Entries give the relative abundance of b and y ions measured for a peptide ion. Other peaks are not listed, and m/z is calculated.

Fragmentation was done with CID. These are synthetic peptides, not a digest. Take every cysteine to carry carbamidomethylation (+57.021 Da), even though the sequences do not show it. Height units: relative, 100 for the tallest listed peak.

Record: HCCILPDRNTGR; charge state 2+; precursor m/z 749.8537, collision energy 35
m/z: 232.140; ab: 2; ion: y2
m/z: 298.097; ab: 23; ion: b2
m/z: 333.188; ab: 5; ion: y3
m/z: 447.231; ab: 44; ion: y4
m/z: 448.691; ab: 6; ion: b7^2
m/z: 458.127; ab: 9; ion: b3
m/z: 521.294; ab: 2; ion: y9^2
m/z: 526.742; ab: 3; ion: b8^2
m/z: 571.212; ab: 24; ion: b4
m/z: 583.763; ab: 4; ion: b9^2
m/z: 601.309; ab: 25; ion: y10^2
m/z: 603.332; ab: 100; ion: y5
m/z: 634.287; ab: 3; ion: b10^2
m/z: 662.798; ab: 13; ion: b11^2
m/z: 681.324; ab: 34; ion: y11^2
m/z: 684.296; ab: 69; ion: b5
m/z: 718.359; ab: 27; ion: y6
m/z: 781.348; ab: 7; ion: b6
m/z: 815.412; ab: 14; ion: y7
m/z: 896.375; ab: 93; ion: b7
m/z: 928.496; ab: 6; ion: y8
m/z: 1041.580; ab: 3; ion: y9
m/z: 1052.476; ab: 9; ion: b8
m/z: 1166.519; ab: 5; ion: b9
m/z: 1201.611; ab: 5; ion: y10
m/z: 1267.567; ab: 2; ion: b10
m/z: 1324.589; ab: 16; ion: b11
m/z: 1361.641; ab: 1; ion: y11

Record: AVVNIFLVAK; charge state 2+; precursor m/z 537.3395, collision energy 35
m/z: 171.113; ab: 16; ion: b2
m/z: 218.150; ab: 12; ion: y2
m/z: 270.181; ab: 11; ion: b3
m/z: 317.218; ab: 14; ion: y3
m/z: 384.224; ab: 6; ion: b4
m/z: 430.302; ab: 16; ion: y4
m/z: 452.287; ab: 70; ion: y8^2
m/z: 497.308; ab: 26; ion: b5
m/z: 501.821; ab: 4; ion: y9^2
m/z: 577.371; ab: 69; ion: y5
m/z: 644.377; ab: 8; ion: b6
m/z: 690.455; ab: 21; ion: y6
m/z: 757.461; ab: 11; ion: b7
m/z: 804.498; ab: 58; ion: y7
m/z: 856.529; ab: 16; ion: b8
m/z: 903.566; ab: 100; ion: y8
m/z: 927.566; ab: 7; ion: b9

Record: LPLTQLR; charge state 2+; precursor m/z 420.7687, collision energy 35
m/z: 175.119; ab: 1; ion: y1
m/z: 211.144; ab: 9; ion: b2
m/z: 288.203; ab: 2; ion: y2
m/z: 315.700; ab: 3; ion: y5^2
m/z: 324.228; ab: 3; ion: b3
m/z: 364.227; ab: 100; ion: y6^2
m/z: 416.262; ab: 2; ion: y3
m/z: 517.309; ab: 15; ion: y4
m/z: 630.393; ab: 24; ion: y5
m/z: 727.446; ab: 9; ion: y6

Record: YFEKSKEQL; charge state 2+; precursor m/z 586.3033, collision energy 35
m/z: 260.160; ab: 9; ion: y2
m/z: 284.642; ab: 17; ion: b4^2
m/z: 311.139; ab: 50; ion: b2
m/z: 328.158; ab: 4; ion: b5^2
m/z: 366.716; ab: 4; ion: y6^2
m/z: 389.203; ab: 7; ion: y3
m/z: 392.205; ab: 4; ion: b6^2
m/z: 431.237; ab: 20; ion: y7^2
m/z: 440.182; ab: 24; ion: b3
m/z: 456.727; ab: 9; ion: b7^2
m/z: 504.772; ab: 80; ion: y8^2
m/z: 517.298; ab: 28; ion: y4
m/z: 520.756; ab: 50; ion: b8^2
m/z: 568.277; ab: 87; ion: b4
m/z: 604.330; ab: 50; ion: y5
m/z: 655.309; ab: 13; ion: b5
m/z: 732.425; ab: 63; ion: y6
m/z: 783.404; ab: 24; ion: b6
m/z: 861.468; ab: 100; ion: y7
m/z: 912.446; ab: 17; ion: b7
m/z: 1008.536; ab: 7; ion: y8
m/z: 1040.505; ab: 2; ion: b8

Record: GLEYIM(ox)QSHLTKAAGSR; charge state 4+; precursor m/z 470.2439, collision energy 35
m/z: 171.113; ab: 6; ion: b2
m/z: 300.155; ab: 2; ion: b3
m/z: 385.879; ab: 1; ion: y11^3
m/z: 434.891; ab: 9; ion: y12^3
m/z: 461.247; ab: 3; ion: y5
m/z: 526.940; ab: 50; ion: y14^3
m/z: 569.954; ab: 100; ion: y15^3
m/z: 576.303; ab: 1; ion: b5
m/z: 578.315; ab: 1; ion: y11^2

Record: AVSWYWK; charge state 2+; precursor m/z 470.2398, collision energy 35
m/z: 147.113; ab: 1; ion: y1
m/z: 171.113; ab: 14; ion: b2
m/z: 258.145; ab: 4; ion: b3
m/z: 333.192; ab: 3; ion: y2
m/z: 385.187; ab: 6; ion: y5^2
m/z: 434.721; ab: 5; ion: y6^2
m/z: 444.224; ab: 4; ion: b4
m/z: 496.255; ab: 16; ion: y3
m/z: 607.287; ab: 2; ion: b5
m/z: 682.335; ab: 11; ion: y4
m/z: 769.367; ab: 100; ion: y5
m/z: 793.367; ab: 3; ion: b6

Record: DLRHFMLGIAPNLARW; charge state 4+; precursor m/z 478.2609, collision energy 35
m/z: 273.163; ab: 2; ion: y4^2
m/z: 361.198; ab: 7; ion: y2
m/z: 361.864; ab: 1; ion: b9^3
m/z: 378.711; ab: 30; ion: y6^2
m/z: 385.543; ab: 2; ion: b10^3
m/z: 414.230; ab: 2; ion: y7^2
m/z: 417.894; ab: 3; ion: b11^3
m/z: 432.235; ab: 22; ion: y3
m/z: 455.908; ab: 6; ion: b12^3
m/z: 485.750; ab: 3; ion: b8^2
m/z: 493.603; ab: 10; ion: b13^3
m/z: 517.282; ab: 1; ion: b14^3
m/z: 542.292; ab: 13; ion: b9^2
m/z: 545.319; ab: 8; ion: y4
m/z: 569.315; ab: 4; ion: b15^3
m/z: 577.811; ab: 100; ion: b10^2
m/z: 659.362; ab: 3; ion: y5
m/z: 683.358; ab: 43; ion: b12^2
m/z: 739.900; ab: 4; ion: b13^2
m/z: 756.415; ab: 1; ion: y6